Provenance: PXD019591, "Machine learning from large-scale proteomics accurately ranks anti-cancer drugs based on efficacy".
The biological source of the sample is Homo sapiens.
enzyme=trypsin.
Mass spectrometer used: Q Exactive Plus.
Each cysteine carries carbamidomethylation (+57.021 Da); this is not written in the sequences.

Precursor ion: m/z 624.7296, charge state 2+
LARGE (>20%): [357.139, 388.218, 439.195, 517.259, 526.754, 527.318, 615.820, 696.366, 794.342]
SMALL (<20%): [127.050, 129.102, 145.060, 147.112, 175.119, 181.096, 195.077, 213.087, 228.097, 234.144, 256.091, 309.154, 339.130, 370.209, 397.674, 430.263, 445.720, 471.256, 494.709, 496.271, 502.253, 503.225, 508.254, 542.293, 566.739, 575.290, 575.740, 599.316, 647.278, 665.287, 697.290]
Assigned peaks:
- 147.112: y1
- 234.144: y2
- 388.218: y4
- 697.290: y7
- 794.342: y8
- 397.674: y8(2+)
- 145.060: b2
- 129.102: y1-H2O
- 370.209: y4-H2O
- 471.256: y5-H3PO4
- 542.293: y6-H3PO4
- 599.316: y7-H3PO4
- 696.366: y8-H3PO4
- 439.195: y9-H3PO4(2+)
- 127.050: b2-H2O
- 256.091: b3-H2O
- 357.139: b4-H3PO4
- 575.740: parent-H3PO4(2+)
Candidate sequences:
- GSET[Phospho]PGAT[Phospho]PGSK (moderate)
- GS[Phospho]ETPGAT[Phospho]PGSK (very low)
Too few site-determining ions to place the modification firmly.
From protein: Splicing factor 3B subunit 1 (SF3B1, O75533); Residues: 241-252; Taxon: Homo sapiens; Neutral mass: 1247.445 Da